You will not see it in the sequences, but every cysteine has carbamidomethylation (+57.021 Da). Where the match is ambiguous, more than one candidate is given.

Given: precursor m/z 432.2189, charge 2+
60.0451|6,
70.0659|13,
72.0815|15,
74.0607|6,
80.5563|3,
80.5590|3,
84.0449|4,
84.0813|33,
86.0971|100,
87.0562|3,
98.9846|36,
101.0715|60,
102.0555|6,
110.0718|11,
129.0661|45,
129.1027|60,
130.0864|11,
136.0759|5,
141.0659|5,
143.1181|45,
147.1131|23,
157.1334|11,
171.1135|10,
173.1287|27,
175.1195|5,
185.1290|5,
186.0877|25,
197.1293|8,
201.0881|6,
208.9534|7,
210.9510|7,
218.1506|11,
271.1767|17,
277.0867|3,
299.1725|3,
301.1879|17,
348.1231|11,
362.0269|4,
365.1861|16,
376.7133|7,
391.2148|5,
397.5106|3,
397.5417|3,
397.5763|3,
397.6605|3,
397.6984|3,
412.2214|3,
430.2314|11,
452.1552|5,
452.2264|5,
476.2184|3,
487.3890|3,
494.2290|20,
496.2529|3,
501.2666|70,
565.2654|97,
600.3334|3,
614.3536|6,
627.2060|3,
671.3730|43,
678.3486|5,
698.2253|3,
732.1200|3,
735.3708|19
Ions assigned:
147.1131: y1+ +K
218.1506: y2+ +A
365.1861: y3+ +M[+15.9949]
494.2290: y4+ +E
565.2654: y5+ +A
678.3486: y6+ +L
735.3708: y7+ +G
129.0661: b2+ +GA
186.0877: b3+ +G
299.1725: b4+ +L
129.1027: y1-H2O+
130.0864: y1-NH3+
301.1879: y3-CH4SO+
430.2314: y4-CH4SO+
476.2184: y4-H2O+
501.2666: y5-CH4SO+
614.3536: y6-CH4SO+
671.3730: y7-CH4SO+
101.0715: a2+
271.1767: a4+
143.1181: int GL-CO
157.1334: int LA-CO
171.1135: int GL
185.1290: int LA
201.0881: int AE
277.0867: int EM[+15.9949]
348.1231: int AEM[+15.9949]
84.0449: Imm-E-H2O
84.0813: Imm-K-NH3
86.0971: Imm-L/I
102.0555: Imm-E
Putative peptide: GAGLAEM[+15.9949]AK
Conf.: 99%
Could also be: n/a
Elemental formula: C35H62N10O13S; Error: +1.6 ppm; Matched intensity: 78%; Cleavages seen: 7 of 8; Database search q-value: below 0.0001; Protein match: Pyruvate, phosphate dikinase (ppdK, A0A0B7GVS2); Residues: 29-37; Observed mass: 862.423 Da

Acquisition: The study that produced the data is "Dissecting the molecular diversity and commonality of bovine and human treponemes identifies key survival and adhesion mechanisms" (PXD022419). Conditions of this sample: organism: Treponema phagedenis; material: cell pellet. The digest was prepared with trypsin. Recorded on Q Exactive.